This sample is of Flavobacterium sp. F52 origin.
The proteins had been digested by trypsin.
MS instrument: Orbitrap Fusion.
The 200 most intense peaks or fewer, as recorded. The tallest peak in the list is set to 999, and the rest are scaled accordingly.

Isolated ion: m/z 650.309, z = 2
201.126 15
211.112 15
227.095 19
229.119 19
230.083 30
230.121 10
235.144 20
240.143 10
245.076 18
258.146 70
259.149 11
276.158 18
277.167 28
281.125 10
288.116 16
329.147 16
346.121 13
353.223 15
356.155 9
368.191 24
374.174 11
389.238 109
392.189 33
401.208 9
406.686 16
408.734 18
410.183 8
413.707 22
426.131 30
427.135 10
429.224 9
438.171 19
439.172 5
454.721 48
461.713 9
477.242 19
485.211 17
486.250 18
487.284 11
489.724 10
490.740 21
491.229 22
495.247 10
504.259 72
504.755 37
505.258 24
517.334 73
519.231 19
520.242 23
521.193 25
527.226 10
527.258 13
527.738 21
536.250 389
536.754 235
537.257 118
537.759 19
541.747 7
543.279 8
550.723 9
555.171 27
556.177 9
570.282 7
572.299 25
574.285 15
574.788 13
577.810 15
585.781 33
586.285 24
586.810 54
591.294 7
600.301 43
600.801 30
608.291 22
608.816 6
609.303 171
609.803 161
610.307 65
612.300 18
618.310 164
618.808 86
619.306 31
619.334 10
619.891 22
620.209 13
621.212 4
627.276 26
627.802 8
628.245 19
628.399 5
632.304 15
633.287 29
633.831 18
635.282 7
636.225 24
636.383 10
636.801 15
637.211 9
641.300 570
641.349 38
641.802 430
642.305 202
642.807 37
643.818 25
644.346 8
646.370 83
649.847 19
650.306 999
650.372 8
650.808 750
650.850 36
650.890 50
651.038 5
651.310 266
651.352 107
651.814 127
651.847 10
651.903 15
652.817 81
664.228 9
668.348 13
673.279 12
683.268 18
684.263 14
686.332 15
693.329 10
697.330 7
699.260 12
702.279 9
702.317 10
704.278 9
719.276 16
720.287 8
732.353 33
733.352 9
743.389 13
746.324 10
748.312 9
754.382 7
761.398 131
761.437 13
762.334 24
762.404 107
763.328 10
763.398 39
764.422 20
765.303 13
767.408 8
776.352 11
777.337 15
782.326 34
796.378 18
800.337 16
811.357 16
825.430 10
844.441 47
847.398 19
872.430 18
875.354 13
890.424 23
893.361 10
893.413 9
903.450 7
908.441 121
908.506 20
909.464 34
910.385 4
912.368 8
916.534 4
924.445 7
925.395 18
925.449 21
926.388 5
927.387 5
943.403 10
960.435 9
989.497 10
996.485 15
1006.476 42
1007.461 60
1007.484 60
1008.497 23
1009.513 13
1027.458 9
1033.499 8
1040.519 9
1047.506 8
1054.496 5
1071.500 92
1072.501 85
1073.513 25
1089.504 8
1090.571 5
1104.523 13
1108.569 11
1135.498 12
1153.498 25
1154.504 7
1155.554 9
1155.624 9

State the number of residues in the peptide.
It has 10 residues.

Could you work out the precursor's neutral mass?
In daltons, 1298.603, from (m/z − 1.00728) × 2.

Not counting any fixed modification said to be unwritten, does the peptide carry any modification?
Yes, as follows: oxidation on M4.

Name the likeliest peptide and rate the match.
{"EVYM(+15.99)DEKIEK": "almost certain"}

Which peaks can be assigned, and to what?
650.31 prec^2, 650.81 prec^2+i, 641.30 prec-H2O^2, 641.80 prec-H2O^2+i, 536.25 y8^2, 536.75 y8^2+i, 642.31 prec-H2O^2+2i, 618.31 prec-CH4SO^2, 761.40 y6, 908.44 y7, 537.26 y8^2+2i, 389.24 y3, 762.40 y6+i, 1071.50 y8, 618.81 prec-CH4SO^2+i, 1072.50 y8+i, 646.37 y5, 517.33 y4, 258.15 y2-H2O, 454.72 y7^2, 844.44 y7-CH4SO, 642.81 prec-H2O^2+3i, 392.19 b3, 585.78 y9^2, 619.31 prec-CH4SO^2+2i, 426.13 int YM(+15.99)D, 555.17 int YM(+15.99)DE, 1073.51 y8+2i, 1153.50 b9, 636.23 b5-H2O, 586.29 y9^2+i, 890.42 y7-H2O, 527.74 y8-NH3^2, 229.12 b2, 537.76 y8^2+3i, 245.08 int DE, 276.16 y2, 201.13 a2, 211.11 b2-H2O, 527.26 y8-H2O^2, 743.39 y6-H2O, 1135.50 b9-H2O, 374.17 b3-H2O, 259.15 y2-H2O+i, 427.14 int YM(+15.99)D+i, 893.36 b7-H2O, 556.18 int YM(+15.99)DE+i, 1089.50 b9-CH4SO, 1154.50 b9+i

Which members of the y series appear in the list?
y2, y3, y4, y5, y6, y7, y8 and y9.

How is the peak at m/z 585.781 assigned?
The annotation at m/z 585.781 is y9^2, which stands for the last 9 residues (VYMDEKIEK), charge 2+.